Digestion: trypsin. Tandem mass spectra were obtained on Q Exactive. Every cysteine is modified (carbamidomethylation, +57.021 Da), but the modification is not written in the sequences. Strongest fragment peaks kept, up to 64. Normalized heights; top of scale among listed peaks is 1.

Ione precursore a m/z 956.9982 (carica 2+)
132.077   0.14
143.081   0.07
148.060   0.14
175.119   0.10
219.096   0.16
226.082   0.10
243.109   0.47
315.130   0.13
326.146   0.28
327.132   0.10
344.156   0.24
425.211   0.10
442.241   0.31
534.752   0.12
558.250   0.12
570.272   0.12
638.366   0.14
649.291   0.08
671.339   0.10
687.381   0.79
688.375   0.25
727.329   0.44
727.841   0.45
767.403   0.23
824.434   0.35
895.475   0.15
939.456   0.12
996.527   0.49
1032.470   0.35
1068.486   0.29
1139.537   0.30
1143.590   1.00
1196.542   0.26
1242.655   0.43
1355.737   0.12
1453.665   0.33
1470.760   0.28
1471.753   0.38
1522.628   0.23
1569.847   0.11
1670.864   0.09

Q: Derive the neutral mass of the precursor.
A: 1911.982 Da, obtained as 2 × (m/z − 1.00728).

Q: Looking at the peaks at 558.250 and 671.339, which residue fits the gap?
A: The residue matching the gap of 113.089 is leucine or isoleucine (L/I), residue mass 113.084.

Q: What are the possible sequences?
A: NQTVDLVFTAHPTQSVR
Conf.: 99%

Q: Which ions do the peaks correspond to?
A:
mz,ion
175.12,y1
687.38,y6
824.43,y7
895.48,y8
996.53,y9
1143.59,y10
1242.66,y11
1355.74,y12
1470.76,y13
1569.85,y14
1670.86,y15
243.11,b2
344.16,b3
558.25,b5
671.34,b6
226.08,b2-NH3
326.15,b3-H2O
327.13,b3-NH3
425.21,b4-H2O
1471.75,y13+i

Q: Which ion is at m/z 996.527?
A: The m/z 996.527 peak is y9, meaning the last 9 residues (TAHPTQSVR), charge 1+.

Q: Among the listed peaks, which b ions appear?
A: b2, b3, b5 and b6.